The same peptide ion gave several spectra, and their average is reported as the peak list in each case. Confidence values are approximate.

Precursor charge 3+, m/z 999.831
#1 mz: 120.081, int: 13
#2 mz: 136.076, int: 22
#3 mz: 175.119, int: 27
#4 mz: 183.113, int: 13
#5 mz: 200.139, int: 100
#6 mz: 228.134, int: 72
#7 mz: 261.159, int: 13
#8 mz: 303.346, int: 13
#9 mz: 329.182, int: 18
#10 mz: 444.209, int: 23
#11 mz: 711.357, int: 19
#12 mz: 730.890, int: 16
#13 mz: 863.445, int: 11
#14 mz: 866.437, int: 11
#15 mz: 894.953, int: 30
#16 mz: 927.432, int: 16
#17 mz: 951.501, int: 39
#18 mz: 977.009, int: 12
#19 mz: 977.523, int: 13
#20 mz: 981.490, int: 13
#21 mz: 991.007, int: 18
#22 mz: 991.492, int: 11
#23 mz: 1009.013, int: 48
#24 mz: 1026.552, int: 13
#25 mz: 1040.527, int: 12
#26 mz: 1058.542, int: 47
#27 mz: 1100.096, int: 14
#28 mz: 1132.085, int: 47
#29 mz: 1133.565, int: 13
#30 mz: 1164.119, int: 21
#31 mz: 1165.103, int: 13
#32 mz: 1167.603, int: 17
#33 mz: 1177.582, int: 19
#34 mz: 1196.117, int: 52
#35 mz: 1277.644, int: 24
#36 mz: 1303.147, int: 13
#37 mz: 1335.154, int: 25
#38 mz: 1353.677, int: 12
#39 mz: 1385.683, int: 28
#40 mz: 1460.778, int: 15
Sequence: NLTDYGAFVDLGGVDGLLHITDM(ox)AW(kyn)KR
Estimated confidence: 99%
Modified residues: oxidation on M23 and oxidation to kynurenine on W25
Chemical formula: C133H205N35O42S
Monoisotopic mass: 2996.4702 Da
Backbone bonds with an ion: 17 of 26
From protein: Small ribosomal subunit protein bS1 (rpsA, P0AG67)
Fragment assignments:
imm F: 120.081
imm Y: 136.076
y1: 175.119
a2: 200.139
b2: 228.134
b3: 329.182
b4: 444.209
y5: 711.357
y12²⁺: 730.890
y7-CH4SO: 863.445
y15²⁺: 866.437
y16²⁺: 894.953
y7: 927.432
y17²⁺: 951.501
y18-CH4SO²⁺: 977.009
y18-CH4SO²⁺ iso1: 977.523
y18²⁺: 1009.013
y19-CH4SO²⁺: 1026.552
y8: 1040.527
y19²⁺: 1058.542
y20-CH4SO²⁺: 1100.096
y20²⁺: 1132.085
y22-CH4SO²⁺: 1164.119
y21²⁺: 1167.603
y9: 1177.582
y22²⁺: 1196.117
y23²⁺: 1277.644
y24-CH4SO²⁺: 1303.147
y24²⁺: 1335.154
y25-CH4SO²⁺: 1353.677
y25²⁺: 1385.683
y12: 1460.778

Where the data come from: The sample comes from Escherichia coli. The experiment used HCD for fragmentation.